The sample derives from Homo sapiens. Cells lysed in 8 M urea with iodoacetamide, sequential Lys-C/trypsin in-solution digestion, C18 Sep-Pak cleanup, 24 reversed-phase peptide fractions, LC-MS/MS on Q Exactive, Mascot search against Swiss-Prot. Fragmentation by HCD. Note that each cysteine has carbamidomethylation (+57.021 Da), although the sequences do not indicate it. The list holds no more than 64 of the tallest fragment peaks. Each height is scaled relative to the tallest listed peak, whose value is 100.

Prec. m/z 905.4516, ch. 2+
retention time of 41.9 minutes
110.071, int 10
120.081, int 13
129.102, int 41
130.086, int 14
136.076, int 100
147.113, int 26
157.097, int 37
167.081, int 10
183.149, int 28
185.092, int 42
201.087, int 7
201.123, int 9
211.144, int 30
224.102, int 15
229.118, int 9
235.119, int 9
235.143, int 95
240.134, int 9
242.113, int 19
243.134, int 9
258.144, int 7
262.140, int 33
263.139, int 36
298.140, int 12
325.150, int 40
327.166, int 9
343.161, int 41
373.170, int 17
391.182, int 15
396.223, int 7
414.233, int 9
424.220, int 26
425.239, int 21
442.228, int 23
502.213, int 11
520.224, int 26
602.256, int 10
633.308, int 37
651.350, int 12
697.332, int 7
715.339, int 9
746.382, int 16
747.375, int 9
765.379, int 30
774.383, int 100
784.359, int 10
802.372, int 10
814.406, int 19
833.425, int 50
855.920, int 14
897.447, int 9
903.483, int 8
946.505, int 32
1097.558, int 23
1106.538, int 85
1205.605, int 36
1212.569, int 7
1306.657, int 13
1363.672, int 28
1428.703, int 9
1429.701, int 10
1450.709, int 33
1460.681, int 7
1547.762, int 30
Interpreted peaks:
129.102 → y1-H2O
130.086 → y1-NH3
136.076 → immonium Y
147.113 → y1
157.097 → internal PS-CO
167.081 → internal PS-H2O
185.092 → internal PS
201.123 → internal TV
224.102 → internal PSG-H2O
235.143 → a2
240.134 → internal GTV-H2O
242.113 → internal PSG
243.134 → internal LE
258.144 → internal GTV
262.140 → y2
263.139 → b2
343.161 → internal PSGT
373.170 → y3-H2O
391.182 → y3
442.228 → internal PSGTV
502.213 → y4-H2O
520.224 → y4
602.256 → internal PSGTVC
633.308 → y5
765.379 → y14-H2O^2
774.383 → y14^2
833.425 → y7
855.920 → y15^2
946.505 → y8
1106.538 → y9
1205.605 → y10
1306.657 → y11
1363.672 → y12
1450.709 → y13
1547.762 → y14
Call: VYPSGTVCLSILEEDK (99%)
Formula: C79H128N18O28S
Precursor mass error: +1.1 ppm
Source protein: SUMO-conjugating enzyme UBC9 (UBE2I, P63279)
Protein's organism: Homo sapiens
Precursor neutral mass: 1808.889 Da
Residues the ladder does not order: S10-I11